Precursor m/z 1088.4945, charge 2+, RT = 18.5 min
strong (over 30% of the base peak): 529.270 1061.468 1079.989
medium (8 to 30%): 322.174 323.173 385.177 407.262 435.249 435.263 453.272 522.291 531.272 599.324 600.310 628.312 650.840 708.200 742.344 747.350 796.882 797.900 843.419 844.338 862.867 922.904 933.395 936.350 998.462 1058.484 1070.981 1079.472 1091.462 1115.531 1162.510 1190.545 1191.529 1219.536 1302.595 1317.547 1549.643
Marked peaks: {"y5": 529.27, "y6": 600.31, "y7": 747.35, "y11": 1061.47, "y12": 1162.51, "y13": 1219.54, "y16": 1549.64, "b4": 453.27, "b8": 843.42, "b11": 1115.53, "b3-H2O": 322.17, "b4-H2O": 435.26, "b5-H2O": 522.29, "parent-H2O++": 1079.47, "parent-NH3++": 1079.99}
Likeliest peptide: EPLLSSSENGTGGAEM[Oxidation]APADAR (confidence 90%)
Mods: oxidation on M16
Elemental formula: C87H142N26O37S
Precursor error: -0.2 ppm
Intensity explained: 59%
Bond coverage: 9 of 21
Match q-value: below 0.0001
Source protein: Rho guanine nucleotide exchange factor 1 (Arhgef1, Q61210)
Organism: Mus musculus

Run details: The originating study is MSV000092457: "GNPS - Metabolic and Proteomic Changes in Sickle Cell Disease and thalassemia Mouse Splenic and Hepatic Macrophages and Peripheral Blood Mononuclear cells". The sample is from Mus musculus. Sample details: material: spleen macrophages; health: beta-thalassemia; genotype: Hbbth3/+ (heterozygous beta1/beta2 globin deletion). Digestion enzyme: trypsin. MS instrument: timsTOF Pro 2.